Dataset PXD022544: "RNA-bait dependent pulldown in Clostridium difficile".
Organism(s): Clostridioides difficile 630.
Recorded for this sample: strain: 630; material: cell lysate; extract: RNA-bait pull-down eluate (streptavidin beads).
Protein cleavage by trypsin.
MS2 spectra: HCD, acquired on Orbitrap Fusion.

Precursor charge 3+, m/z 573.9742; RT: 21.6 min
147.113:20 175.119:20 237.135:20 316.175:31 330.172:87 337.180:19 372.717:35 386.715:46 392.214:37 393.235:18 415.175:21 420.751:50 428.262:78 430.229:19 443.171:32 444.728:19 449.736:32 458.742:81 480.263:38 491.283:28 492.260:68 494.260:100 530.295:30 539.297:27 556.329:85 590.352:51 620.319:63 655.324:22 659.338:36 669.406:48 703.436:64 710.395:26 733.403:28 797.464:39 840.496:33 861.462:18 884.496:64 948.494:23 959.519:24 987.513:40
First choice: VHRHELSGALQGLM[Oxidation]R (0.99)
Chemical formula: C72H122N26O21S
Calculated mass: 1718.8999 Da
Precursor mass error: +0.5 ppm
Matched intensity: 61%
Bonds covered: 11 of 14
Measured neutral mass: 1718.901 Da
Stretches of unproven order: V1-H2, G12-M14
Marked peaks: b9^2 494.260 | b5^2 330.172 | b8^2 458.742 | y4-CH4SO 428.262 | y4 492.260 | y9-CH4SO 884.496 | y5 620.319 | y6-CH4SO 669.406 | b6^2 386.715 | b9 987.513 | y8-CH4SO 797.464 | b5 659.338 | b8-H2O^2 449.736 | b4 530.295 | y6 733.403 | a9 959.519 | y9 948.494 | b2 237.135 | y1 175.119 | b7^2 430.229 | y8 861.462 | b3 393.235